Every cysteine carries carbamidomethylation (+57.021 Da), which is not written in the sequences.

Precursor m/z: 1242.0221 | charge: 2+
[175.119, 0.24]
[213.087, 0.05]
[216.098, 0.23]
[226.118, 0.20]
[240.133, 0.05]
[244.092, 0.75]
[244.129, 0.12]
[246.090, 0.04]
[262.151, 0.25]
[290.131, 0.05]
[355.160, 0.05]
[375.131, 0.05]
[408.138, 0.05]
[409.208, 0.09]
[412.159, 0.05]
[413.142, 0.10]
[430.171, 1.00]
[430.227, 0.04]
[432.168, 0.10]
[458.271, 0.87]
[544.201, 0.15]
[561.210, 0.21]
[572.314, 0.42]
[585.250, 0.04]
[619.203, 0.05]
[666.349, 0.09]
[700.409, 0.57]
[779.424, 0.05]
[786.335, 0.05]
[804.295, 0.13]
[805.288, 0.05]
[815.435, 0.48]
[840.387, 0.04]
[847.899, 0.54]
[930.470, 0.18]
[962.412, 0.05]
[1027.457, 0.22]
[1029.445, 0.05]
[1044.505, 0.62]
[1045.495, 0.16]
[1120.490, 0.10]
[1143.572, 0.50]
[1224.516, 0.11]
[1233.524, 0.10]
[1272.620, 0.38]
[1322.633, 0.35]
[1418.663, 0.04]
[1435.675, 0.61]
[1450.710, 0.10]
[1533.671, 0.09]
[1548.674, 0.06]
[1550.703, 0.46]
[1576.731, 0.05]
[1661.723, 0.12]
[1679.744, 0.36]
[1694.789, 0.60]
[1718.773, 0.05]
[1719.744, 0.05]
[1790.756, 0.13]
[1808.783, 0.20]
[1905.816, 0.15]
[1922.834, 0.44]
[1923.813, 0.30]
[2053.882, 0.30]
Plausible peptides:
- NEWMNEEDYEVNDDKNPVSR: near certain
Modifications: none
Chemical formula: C103H151N29O41S
Monoisotopic mass: 2482.0343 Da
Explained intensity: 73%
Source protein: SWI/SNF complex subunit SMARCC2 (SMARCC2, Q8TAQ2)
Protein positions: 249-268
Taxon: Homo sapiens
Measured neutral mass: 2482.030 Da
Residues whose order the peaks leave open: N1-E2, P17-V18
Fragment annotation: y1 (175.119) | a2 (216.098) | b2 (244.092) | int(DK) (244.129) | int(MN) (246.090) | y2 (262.151) | int(MNE) (375.131) | int(EDY) (408.138) | b3-H2O (412.159) | b3-NH3 (413.142) | b3 (430.171) | int(WMN) (432.168) | y4 (458.271) | b4 (561.210) | y5 (572.314) | y6 (700.409) | b6 (804.295) | y7 (815.435) | y14++ (840.387) | y8 (930.470) | y9 (1044.505) | y18++ (1120.490) | y10 (1143.572) | precursor-NH3++ (1233.524) | y11 (1272.620) | y12-NH3 (1418.663) | y12 (1435.675) | y13-NH3 (1533.671) | y13 (1550.703) | y14-H2O (1661.723) | y14 (1679.744) | y15 (1808.783) | y16-NH3 (1905.816) | y16 (1922.834) | y17 (2053.882)

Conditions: The sample analysed here came from Homo sapiens. Sample details: clinical group: rheumatoid arthritis; material: CD4+ T cells; treatment: tocilizumab; time: 4 months; method: LC-MS/MS Q Exactive. The fragmentation method was HCD.